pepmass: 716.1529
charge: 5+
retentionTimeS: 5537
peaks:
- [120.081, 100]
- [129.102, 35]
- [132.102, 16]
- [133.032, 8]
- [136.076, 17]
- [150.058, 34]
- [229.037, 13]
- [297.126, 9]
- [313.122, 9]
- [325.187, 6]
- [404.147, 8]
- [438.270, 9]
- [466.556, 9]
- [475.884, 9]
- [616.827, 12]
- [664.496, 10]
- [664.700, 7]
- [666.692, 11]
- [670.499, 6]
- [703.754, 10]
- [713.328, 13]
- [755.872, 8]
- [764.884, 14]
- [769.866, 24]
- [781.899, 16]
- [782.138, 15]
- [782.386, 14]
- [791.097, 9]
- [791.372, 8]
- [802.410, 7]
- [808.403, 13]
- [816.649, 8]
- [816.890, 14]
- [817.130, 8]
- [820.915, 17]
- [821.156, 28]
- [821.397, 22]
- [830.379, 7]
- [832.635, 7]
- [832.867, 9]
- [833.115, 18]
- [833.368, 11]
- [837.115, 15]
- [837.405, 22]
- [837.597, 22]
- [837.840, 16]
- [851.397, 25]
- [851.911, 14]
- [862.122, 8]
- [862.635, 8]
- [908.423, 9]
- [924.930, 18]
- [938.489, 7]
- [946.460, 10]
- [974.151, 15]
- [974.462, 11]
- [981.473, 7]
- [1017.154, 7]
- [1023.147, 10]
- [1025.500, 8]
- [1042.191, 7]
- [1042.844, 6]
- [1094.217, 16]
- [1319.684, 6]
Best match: KNIQDNRVHC(+57.02)C(+57.02)LYFISPFGHGLRPVDVGFM 90%
Modified residues: carbamidomethylation on C10 and carbamidomethylation on C11; Calculated monoisotopic mass: 3575.7377 Da; Precursor mass error: -2.7 ppm; Matched intensity: 36%; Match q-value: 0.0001; Protein's organism: Homo sapiens; Observed mass: 3575.728 Da
Explained peaks:
- 150.06: y1+
- 297.13: y2+
- 764.88: y14++
- 808.40: y15++
- 938.49: y17++
- 713.33: b11++
- 475.88: b11+++
- 769.87: b12++
- 851.40: b13++
- 924.93: b14++
- 981.47: b15++
- 1042.19: b26+++
- 1094.22: b28+++
- 755.87: y14-H2O++
- 120.08: imm F
- 136.08: imm Y

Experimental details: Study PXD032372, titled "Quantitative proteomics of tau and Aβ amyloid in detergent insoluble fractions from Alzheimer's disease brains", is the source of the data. Sample from Homo sapiens. Conditions of this sample: material: frontal cortex; clinical group: Alzheimer's disease. Proteolytic enzyme: Lys-N. Note that the data were acquired on Orbitrap Eclipse with HCD fragmentation.